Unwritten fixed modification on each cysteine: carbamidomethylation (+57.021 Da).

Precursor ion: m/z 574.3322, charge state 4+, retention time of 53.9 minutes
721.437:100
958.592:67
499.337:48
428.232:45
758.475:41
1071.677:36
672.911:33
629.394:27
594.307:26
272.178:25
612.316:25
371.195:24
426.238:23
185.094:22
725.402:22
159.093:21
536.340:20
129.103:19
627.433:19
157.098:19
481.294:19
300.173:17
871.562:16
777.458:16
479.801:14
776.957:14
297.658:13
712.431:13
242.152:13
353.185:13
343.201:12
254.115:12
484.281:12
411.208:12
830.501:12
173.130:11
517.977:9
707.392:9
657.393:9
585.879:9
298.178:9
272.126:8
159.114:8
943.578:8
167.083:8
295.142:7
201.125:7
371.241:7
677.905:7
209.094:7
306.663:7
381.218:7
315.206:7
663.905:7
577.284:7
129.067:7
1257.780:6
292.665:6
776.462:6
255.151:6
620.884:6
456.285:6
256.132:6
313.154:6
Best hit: WLQPSLQPSSVISIMKPVRK (0.99)
Modifications: none
Formula: C105H176N28O27S
Precursor mass error: +0.7 ppm
Intensity explained: 85%
Bonds covered: 14 of 19
Termini: one end was not made by the enzyme
Order not shown by the fragments: W1-L2, P4-S5, P17-K20
Interpreted peaks:
129.103,y1-18
157.098,int(PS-28)
159.093,W immonium
167.083,int(PS-18)
173.130,int(SL-28)
185.094,int(PS)
201.125,int(SL)
242.152,int(LQ)
254.115,int(PSS-18)
272.126,int(PSS)
272.178,a2
295.142,int(QPS-18)
298.178,int(PSL)
300.173,b2
313.154,int(QPS)
371.195,int(PSSV)
411.208,b3-17
426.238,int(LQPS)
428.232,b3
479.801,y8(2+)
481.294,y13(3+)
484.281,int(PSSVI)
499.337,y4
536.340,y9(2+)
585.879,y10(2+)
594.307,b5-18
612.316,b5
620.884,y11-17(2+)
627.433,y5
629.394,y11(2+)
663.905,y12-18(2+)
672.911,y12(2+)
707.392,b6-18
712.431,y13-18(2+)
721.437,y13(2+)
725.402,b6
758.475,y6
776.462,y14-18(2+)
776.957,y14-17(2+)
777.458,y14-17(2+)+i
871.562,y7
958.592,y8
1071.677,y9
1257.780,y11

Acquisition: The proteins were cleaved with trypsin. These are HCD spectra acquired on Orbitrap Exploris 480.